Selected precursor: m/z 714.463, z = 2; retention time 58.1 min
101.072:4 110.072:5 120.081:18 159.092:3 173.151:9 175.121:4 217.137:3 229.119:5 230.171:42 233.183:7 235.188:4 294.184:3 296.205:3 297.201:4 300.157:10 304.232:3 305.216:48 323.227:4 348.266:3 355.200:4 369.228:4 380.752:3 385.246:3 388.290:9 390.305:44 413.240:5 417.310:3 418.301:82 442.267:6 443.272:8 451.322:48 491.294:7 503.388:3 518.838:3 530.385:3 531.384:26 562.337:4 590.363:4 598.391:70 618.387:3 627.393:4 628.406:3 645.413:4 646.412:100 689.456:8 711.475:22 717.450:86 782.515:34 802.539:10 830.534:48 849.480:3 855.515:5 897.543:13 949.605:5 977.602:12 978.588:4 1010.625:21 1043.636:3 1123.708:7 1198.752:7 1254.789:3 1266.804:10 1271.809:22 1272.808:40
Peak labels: 451.322 y1, 598.391 y2, 711.475 y3, 782.515 y4, 897.543 y5, 1010.625 y6, 418.301 b1, 531.384 b2, 646.412 b3, 717.450 b4, 830.534 b5, 977.602 b6, 628.406 b3-H2O, 390.305 a1, 503.388 a2, 689.456 a4, 802.539 a5, 949.605 a6, 229.119 internal LD, 300.157 internal LDA, 413.240 internal LDAI, 120.081 immonium F, 305.216 whole tag
Match: [+304.2071]-ILDAIFK[+304.2071] - secure
Calculated monoisotopic mass: 1426.9045 Da
Backbone bonds with an ion: 6 of 6
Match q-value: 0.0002
Protein's organism: Mus musculus
Order not shown by the fragments: none

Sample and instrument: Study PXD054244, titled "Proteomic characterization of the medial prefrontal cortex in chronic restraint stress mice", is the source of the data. This sample is of Mus musculus origin. Experimental condition: material: medial prefrontal cortex. Digestion: trypsin. Acquisition was done on Orbitrap Fusion Lumos.